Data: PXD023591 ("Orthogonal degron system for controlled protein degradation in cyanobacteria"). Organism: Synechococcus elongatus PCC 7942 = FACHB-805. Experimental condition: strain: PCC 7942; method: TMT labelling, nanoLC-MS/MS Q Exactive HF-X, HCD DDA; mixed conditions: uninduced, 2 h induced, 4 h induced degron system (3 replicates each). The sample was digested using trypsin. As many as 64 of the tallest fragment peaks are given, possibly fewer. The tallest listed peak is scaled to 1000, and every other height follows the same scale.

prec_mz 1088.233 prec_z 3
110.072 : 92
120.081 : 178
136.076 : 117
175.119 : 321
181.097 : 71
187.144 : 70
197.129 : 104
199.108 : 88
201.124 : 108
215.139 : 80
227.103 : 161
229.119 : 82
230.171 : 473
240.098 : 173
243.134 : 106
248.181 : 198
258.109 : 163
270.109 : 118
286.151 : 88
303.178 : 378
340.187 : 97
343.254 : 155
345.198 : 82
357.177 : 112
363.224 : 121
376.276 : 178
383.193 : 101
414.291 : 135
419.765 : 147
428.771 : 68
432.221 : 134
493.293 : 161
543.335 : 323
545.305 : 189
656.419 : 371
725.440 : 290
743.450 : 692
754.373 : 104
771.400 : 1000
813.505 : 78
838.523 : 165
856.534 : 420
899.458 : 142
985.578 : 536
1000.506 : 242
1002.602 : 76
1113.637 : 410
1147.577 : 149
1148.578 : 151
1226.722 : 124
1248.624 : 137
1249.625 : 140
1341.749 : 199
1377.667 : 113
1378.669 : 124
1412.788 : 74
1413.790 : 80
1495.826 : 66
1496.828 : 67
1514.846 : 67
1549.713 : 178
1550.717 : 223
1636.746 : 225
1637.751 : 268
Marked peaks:
m/z 120.081: immonium F
m/z 175.119: y1
m/z 187.144: int. TL-CO
m/z 197.129: int. TL-H2O
m/z 199.108: int. PE-CO
m/z 201.124: int. LS
m/z 215.139: int. TL
m/z 227.103: int. PE
m/z 229.119: int. LD
m/z 230.171: intact tag
m/z 240.098: int. EQ-H2O
m/z 243.134: int. EL
m/z 258.109: int. EQ
m/z 286.151: y2-NH3
m/z 303.178: y2
m/z 340.187: int. PEL
m/z 343.254: b1
m/z 357.177: int. QLD
m/z 414.291: b2
m/z 432.221: y3
m/z 543.335: b3
m/z 545.305: y4
m/z 656.419: b4
m/z 725.440: b5-H2O
m/z 743.450: b5
m/z 754.373: y6-NH3
m/z 771.400: y6
m/z 838.523: b6-H2O
m/z 856.534: b6
m/z 899.458: y7
m/z 985.578: b7
m/z 1000.506: y8
m/z 1113.637: b8
m/z 1147.577: y9
m/z 1148.578: y9 M+1
m/z 1226.722: b9
m/z 1248.624: y10
m/z 1249.625: y10 M+1
m/z 1341.749: b10
m/z 1377.667: y11
m/z 1378.669: y11 M+1
m/z 1412.788: b11
m/z 1413.790: b11 M+1
m/z 1495.826: b12-H2O
m/z 1496.828: b12-H2O M+1
m/z 1549.713: y13
m/z 1550.717: y13 M+1
m/z 1636.746: y14
m/z 1637.751: y14 M+1
Suggested sequence: [+229.1629]-LAELSLEQLDATLSGDETFTQPELEQR
ID confidence: 90%
Chemical formula: C138[13C]4H229N34[15N]O52 | Monoisotopic mass: 3261.6455 Da | Bonds covered: 23 of 26 | Organism: Synechococcus elongatus | Residues whose order the peaks leave open: T12-L13, G15-D16, P22-E23